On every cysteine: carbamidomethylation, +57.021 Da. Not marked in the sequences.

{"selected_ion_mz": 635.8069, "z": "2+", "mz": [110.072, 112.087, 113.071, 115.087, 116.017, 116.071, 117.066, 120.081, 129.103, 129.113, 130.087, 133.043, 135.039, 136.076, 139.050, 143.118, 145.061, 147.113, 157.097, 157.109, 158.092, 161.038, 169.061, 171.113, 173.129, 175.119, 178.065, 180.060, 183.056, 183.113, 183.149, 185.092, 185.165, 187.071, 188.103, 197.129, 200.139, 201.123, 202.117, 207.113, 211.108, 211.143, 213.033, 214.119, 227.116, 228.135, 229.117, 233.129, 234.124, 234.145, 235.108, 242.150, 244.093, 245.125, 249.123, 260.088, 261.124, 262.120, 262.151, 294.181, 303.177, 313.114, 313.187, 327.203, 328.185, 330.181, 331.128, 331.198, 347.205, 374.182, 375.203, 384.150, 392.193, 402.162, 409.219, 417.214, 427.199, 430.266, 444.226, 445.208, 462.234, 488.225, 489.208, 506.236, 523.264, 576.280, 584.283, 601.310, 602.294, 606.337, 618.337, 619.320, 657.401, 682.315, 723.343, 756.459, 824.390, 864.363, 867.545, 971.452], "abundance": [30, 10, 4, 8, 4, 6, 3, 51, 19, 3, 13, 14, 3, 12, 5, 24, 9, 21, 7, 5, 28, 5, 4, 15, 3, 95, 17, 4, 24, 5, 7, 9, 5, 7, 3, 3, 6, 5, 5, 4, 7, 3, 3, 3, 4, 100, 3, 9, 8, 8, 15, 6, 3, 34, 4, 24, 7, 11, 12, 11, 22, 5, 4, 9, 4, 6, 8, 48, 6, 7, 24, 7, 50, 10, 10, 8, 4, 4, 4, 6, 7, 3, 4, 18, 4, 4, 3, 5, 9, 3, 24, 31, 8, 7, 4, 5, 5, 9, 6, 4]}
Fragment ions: 175.119 = y(1) +R, 347.205 = y(3) +TA, 462.234 = y(4) +D, 576.280 = y(5) +N, 723.343 = y(6) +F, 824.390 = y(7) +T, 971.452 = y(8) +F, 171.113 = b(2) +GI, 157.109 = y(1)-H2O, 158.092 = y(1)-NH3, 330.181 = y(3)-NH3, 444.226 = y(4)-H2O, 445.208 = y(4)-NH3, 143.118 = a(2), 313.114 = internal NDT-H2O, 331.128 = internal NDT, 402.162 = internal NDTA, 112.087 = imm(R-NH3), 120.081 = imm(F), 129.113 = imm(R)
Matches: {"GIEFTFNDTAR": "99%"}
Elemental formula: C56H83N15O19 | Calculated mass: 1269.5990 Da | Precursor mass error: +0.2 ppm | Bond coverage: 8 of 10 | Measured neutral mass: 1269.599 Da | Residues whose order the peaks leave open: G1-I2, T9-A10

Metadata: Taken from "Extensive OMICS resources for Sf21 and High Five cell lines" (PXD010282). The study covers Spodoptera frugiperda and Trichoplusia ni. Proteins were proteolysed with trypsin. Peaks come from MaxQuant's processed lists, in which most multiply charged fragments are given as 1+.